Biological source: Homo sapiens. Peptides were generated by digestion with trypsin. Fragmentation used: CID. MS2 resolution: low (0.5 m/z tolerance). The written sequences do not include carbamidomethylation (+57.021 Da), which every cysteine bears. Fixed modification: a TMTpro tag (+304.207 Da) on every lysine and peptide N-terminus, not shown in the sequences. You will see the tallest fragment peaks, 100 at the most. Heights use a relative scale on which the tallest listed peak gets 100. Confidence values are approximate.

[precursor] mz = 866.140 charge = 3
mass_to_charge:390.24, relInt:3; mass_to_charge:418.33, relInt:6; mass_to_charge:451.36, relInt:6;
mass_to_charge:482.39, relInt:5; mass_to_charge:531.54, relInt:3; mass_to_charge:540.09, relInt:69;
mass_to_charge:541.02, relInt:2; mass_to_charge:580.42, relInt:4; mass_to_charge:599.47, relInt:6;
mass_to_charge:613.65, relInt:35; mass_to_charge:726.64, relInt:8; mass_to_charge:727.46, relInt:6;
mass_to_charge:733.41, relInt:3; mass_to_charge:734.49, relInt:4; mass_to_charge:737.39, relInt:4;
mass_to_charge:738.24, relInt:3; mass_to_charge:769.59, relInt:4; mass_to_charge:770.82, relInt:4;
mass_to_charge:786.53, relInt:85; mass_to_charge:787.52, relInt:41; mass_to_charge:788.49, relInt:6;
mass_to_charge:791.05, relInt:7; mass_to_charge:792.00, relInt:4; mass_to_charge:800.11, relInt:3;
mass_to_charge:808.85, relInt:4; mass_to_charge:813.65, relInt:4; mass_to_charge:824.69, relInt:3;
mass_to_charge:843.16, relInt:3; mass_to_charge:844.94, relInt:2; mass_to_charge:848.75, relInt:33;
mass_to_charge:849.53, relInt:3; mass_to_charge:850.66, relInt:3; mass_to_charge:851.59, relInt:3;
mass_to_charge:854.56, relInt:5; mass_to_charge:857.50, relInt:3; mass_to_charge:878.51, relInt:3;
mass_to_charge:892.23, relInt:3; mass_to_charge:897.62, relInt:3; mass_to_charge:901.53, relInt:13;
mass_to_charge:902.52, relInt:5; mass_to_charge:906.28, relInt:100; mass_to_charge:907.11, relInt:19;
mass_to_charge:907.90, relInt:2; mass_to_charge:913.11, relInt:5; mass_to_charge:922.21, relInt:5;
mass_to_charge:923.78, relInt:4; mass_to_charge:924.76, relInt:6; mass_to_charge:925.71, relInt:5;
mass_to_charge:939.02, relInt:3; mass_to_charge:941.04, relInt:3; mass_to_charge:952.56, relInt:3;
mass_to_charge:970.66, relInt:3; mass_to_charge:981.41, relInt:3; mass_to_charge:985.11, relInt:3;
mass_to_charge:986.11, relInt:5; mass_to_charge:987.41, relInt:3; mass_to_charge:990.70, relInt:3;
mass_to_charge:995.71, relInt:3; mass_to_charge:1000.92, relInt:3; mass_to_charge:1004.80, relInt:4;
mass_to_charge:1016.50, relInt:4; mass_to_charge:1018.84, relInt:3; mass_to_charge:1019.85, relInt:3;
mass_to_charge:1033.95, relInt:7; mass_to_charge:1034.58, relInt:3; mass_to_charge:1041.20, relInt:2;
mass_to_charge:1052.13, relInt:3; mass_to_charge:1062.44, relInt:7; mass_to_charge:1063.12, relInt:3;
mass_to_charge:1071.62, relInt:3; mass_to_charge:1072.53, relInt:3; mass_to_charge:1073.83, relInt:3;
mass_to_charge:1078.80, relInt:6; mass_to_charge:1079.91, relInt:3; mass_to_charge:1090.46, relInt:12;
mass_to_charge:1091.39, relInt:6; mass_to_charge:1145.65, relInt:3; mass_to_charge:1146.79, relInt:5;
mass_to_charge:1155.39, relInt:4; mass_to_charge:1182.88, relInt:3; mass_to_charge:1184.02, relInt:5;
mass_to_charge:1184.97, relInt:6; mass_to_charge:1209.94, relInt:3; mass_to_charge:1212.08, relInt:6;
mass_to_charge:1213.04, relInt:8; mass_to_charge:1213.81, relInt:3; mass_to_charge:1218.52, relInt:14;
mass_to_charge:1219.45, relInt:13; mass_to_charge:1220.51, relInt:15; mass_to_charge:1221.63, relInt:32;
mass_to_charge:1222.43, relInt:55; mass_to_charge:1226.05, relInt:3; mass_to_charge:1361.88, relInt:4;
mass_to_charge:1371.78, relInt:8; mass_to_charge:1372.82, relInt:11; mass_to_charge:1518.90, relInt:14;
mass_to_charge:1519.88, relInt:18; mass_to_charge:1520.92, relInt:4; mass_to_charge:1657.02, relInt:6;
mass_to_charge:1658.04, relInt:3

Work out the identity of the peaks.
- 418.33: b1
- 531.54: b2
- 540.09: b4^2
- 613.65: b5^2
- 726.64: b7^2
- 786.53: y6
- 787.52: y6 iso1
- 848.75: b9^2
- 901.53: y7
- 902.52: y7 iso1
- 906.28: b10^2
- 1016.50: y8
- 1078.80: b4
- 1079.91: b4 iso1
- 1090.46: y15^2
- 1145.65: y9
- 1155.39: b14^2
- 1371.78: y11
- 1518.90: y12

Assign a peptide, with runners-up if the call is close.
ILKDFPEEDDPTNWLR (99%)